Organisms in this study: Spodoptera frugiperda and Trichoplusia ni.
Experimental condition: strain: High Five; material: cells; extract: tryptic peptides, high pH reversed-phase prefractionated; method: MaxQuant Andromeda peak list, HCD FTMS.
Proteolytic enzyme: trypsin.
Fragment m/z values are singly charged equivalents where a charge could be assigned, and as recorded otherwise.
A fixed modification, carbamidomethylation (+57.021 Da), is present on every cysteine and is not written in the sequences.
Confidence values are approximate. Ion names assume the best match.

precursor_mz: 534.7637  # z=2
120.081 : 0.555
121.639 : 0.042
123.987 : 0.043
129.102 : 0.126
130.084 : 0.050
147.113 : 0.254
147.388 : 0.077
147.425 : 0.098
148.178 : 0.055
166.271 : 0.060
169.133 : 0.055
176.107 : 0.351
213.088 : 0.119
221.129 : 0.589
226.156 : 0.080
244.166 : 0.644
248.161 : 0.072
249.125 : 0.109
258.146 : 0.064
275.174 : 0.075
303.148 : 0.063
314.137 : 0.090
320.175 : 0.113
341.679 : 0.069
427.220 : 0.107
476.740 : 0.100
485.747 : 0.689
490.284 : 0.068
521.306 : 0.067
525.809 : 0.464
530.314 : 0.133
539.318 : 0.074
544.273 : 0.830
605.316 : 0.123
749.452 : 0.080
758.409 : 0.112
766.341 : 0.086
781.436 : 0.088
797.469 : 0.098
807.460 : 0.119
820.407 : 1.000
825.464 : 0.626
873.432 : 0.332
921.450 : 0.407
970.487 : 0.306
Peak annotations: y1 +K 147.113, y2 +T 248.161, y4 +LE 490.284, y5 +D 605.316, y7 +SQ 820.407, y8 +T 921.450, b2 +FT 249.125, y1-H2O 129.102, y1-NH3 130.084, a2 221.129, imm F 120.081
Best candidate: FTSQDLETK
Estimated confidence: 99%
Mods: none; Calculated monoisotopic mass: 1067.5135 Da; Bond coverage: 6 of 8; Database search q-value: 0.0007; Residues the ladder does not order: S3-Q4, L6-E7